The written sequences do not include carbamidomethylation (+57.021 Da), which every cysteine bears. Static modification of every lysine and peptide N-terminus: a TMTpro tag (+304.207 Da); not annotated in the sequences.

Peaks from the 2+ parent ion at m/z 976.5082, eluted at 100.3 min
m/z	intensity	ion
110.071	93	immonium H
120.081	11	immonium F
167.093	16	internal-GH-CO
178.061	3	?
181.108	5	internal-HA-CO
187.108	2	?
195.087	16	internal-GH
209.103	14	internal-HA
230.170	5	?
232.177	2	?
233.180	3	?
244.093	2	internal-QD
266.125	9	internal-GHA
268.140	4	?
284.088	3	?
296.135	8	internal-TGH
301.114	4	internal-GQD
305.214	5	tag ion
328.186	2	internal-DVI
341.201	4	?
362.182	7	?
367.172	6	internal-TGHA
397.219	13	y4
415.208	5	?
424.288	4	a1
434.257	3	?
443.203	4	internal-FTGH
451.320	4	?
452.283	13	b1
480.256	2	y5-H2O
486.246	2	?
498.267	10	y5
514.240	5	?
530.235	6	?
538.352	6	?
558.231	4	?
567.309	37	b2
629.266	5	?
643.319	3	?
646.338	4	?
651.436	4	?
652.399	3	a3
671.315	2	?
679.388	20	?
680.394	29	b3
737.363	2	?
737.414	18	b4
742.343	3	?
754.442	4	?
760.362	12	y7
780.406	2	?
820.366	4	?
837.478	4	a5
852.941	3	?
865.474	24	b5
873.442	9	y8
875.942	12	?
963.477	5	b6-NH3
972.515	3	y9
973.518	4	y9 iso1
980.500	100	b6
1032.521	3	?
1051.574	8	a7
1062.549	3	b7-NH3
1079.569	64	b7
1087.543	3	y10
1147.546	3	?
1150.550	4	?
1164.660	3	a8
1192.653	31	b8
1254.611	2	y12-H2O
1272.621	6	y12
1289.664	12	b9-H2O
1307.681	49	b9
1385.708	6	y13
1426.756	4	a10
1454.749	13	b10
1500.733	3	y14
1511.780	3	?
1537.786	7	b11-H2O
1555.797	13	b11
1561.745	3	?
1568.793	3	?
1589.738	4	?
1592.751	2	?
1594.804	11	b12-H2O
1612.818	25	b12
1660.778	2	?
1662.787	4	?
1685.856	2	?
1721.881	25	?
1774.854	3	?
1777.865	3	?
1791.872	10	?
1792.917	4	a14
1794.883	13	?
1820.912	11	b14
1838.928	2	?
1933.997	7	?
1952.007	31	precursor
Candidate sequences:
* FDLGQDVIDFTGHAL [very high]
Share of listed intensity explained: 77%; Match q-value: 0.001; Species: Rattus norvegicus; Observed mass: 1951.002 Da; Specificity: one end was not made by the enzyme

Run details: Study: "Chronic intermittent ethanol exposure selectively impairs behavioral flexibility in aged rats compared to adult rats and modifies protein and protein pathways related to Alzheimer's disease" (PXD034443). Species sampled: Rattus norvegicus. The sample: material: hippocampus; time: aged (70 weeks old at start); tmt mix: ethanol gavage and water gavage rats; fraction: 24. The proteins were cleaved with trypsin. The peptides were measured on Q Exactive HF.